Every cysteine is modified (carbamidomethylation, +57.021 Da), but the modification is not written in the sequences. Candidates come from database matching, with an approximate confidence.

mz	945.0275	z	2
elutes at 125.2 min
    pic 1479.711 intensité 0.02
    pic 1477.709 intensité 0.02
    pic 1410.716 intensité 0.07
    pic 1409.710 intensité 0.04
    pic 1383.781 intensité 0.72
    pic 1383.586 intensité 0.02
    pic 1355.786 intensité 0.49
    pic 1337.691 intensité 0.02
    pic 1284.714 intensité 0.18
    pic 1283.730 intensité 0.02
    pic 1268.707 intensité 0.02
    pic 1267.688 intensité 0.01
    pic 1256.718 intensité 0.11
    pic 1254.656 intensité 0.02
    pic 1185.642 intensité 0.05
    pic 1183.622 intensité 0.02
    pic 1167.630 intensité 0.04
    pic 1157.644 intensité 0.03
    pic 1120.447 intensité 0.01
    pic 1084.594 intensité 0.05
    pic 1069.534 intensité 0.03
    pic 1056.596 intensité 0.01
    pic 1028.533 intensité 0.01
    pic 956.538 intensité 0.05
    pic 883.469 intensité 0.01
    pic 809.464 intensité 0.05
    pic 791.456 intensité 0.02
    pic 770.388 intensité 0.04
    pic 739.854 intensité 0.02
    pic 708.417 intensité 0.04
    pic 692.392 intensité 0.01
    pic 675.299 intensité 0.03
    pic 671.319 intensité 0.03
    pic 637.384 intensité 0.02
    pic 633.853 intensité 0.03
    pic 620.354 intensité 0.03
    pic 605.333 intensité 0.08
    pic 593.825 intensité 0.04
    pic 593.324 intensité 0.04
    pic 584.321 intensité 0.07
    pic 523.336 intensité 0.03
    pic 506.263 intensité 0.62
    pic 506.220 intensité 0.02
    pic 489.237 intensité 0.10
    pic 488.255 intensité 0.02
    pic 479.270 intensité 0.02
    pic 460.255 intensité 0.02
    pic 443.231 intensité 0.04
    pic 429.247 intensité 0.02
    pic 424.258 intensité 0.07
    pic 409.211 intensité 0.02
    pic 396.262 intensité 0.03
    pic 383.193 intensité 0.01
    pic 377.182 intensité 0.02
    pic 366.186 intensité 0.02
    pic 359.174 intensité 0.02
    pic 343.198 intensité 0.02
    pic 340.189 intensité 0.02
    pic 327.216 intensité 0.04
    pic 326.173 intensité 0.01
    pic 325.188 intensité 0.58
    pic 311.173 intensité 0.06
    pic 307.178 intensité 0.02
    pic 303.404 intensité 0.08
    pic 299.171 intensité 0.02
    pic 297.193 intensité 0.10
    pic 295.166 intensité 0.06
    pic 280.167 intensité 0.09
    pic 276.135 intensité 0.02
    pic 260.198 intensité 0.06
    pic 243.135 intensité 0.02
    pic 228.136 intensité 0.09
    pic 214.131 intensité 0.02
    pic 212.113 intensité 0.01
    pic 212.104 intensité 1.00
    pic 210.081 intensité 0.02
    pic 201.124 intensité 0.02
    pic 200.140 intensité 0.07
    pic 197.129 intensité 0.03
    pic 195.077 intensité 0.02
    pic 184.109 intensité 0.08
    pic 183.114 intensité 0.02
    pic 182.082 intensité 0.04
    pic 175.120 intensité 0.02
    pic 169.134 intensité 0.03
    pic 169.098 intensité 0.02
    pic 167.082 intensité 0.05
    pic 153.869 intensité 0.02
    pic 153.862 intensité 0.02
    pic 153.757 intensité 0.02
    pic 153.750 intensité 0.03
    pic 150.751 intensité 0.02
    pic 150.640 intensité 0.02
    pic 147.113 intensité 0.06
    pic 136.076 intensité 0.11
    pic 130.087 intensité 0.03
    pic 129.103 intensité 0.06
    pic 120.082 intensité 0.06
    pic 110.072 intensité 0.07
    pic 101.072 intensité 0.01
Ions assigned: 101.072 [imm Q]; 120.082 [imm F]; 136.076 [imm Y]; 182.082 [y1]; 214.131 [b2]; 295.166 [y2]; 311.173 [internal PVN]; 325.188 [internal PNI]; 327.216 [b3]; 359.174 [internal TFQ-H2O]; 377.182 [internal TFQ]; 409.211 [y3]; 424.258 [internal IPVN]; 488.255 [y4-H2O]; 489.237 [y4-NH3]; 506.263 [y4]; 523.336 [b5]; 584.321 [b11-H2O^2]; 593.324 [b11^2]; 593.825 [b11^2 13C]; 605.333 [y5]; 620.354 [b6-NH3]; 633.853 [b12-H2O^2]; 637.384 [b6]; 692.392 [b13^2]; 708.417 [b7]; 791.456 [b8-H2O]; 809.464 [b8]; 956.538 [b9]; 1056.596 [a10]; 1084.594 [b10]; 1157.644 [a11]; 1167.630 [b11-H2O]; 1185.642 [b11]; 1256.718 [a12]; 1267.688 [b12-NH3]; 1284.714 [b12]; 1355.786 [a13]; 1383.781 [b13]
Call: GRIPVNATFQTVVPNIY
Reliability: 99%
Mods: none; Molecular formula: C87H137N23O24; Calculated monoisotopic mass: 1888.0207 Da; Explained intensity: 58%; Bond coverage: 14 of 16; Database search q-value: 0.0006; Protein: Dihydrolipoyl dehydrogenase (Dld, Q9VVL7); Residues: 330-346; Taxon: Drosophila melanogaster; Peptide ends: one end was not made by the enzyme; Residues the ladder does not order: G1-R2, P4-V5

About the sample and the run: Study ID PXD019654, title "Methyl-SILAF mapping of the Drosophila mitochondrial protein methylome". Organism of origin: Drosophila melanogaster. enzyme=trypsin. Fragmented by HCD.